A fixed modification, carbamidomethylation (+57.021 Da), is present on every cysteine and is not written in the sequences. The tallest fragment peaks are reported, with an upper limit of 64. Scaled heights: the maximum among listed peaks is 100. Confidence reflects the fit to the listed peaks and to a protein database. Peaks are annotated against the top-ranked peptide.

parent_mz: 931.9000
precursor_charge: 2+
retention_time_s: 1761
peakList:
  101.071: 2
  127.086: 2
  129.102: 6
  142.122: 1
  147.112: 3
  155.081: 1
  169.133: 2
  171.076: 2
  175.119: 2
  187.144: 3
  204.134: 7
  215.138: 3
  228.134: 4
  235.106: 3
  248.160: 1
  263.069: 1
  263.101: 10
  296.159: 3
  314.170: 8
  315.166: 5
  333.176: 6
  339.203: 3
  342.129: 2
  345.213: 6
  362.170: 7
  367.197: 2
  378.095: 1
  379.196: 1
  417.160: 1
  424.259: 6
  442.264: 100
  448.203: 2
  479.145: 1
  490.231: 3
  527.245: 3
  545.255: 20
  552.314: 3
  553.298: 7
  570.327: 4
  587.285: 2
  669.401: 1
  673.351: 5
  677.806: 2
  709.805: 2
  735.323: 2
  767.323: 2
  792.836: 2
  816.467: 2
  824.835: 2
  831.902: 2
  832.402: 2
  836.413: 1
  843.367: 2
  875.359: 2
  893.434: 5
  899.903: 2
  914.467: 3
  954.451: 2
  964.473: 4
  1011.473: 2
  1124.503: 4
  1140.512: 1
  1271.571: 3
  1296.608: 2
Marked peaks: 147.112 is y1 +K, 204.134 is y2 +G, 333.176 is y3 +E, 448.203 is y4 +D, 545.255 is y5 +P, 673.351 is y6 +K, 836.413 is y7 +Y, 893.434 is y8 +G, 964.473 is y9 +A, 1124.503 is y10 +C, 1271.571 is y11 +F, 709.805 is y12^2 +M[+15.9949], 767.323 is y13^2 +N[+0.9840], 824.835 is y14^2 +D, 875.359 is y15^2 +T, 215.138 is b2 +IT, 129.102 is y1-H2O, 315.166 is y3-H2O, 527.245 is y5-H2O, 677.806 is y12-CH4SO^2, 735.323 is y13-CH4SO^2, 792.836 is y14-CH4SO^2, 187.144 is a2, 899.903 is precursor-CH4SO^2, 342.129 is internal PDE, 378.095 is internal DN[+0.9840]M[+15.9949], 479.145 is internal TDN[+0.9840]M[+15.9949]
Best match: ITDN[+0.9840]M[+15.9949]FCAGYKPDEGK
Confidence: almost certain
Mods: deamidation on N4 and oxidation on M5
Calculated monoisotopic mass: 1861.7863 Da
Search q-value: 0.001
Protein: Prothrombin (F2, P00734)
Location: 544-559
Taxon: Homo sapiens

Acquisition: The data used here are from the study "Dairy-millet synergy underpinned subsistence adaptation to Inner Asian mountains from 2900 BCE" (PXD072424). The biological source of the sample is Homo sapiens. Proteins were subjected to digestion with trypsin. Instrument used: Q Exactive HF.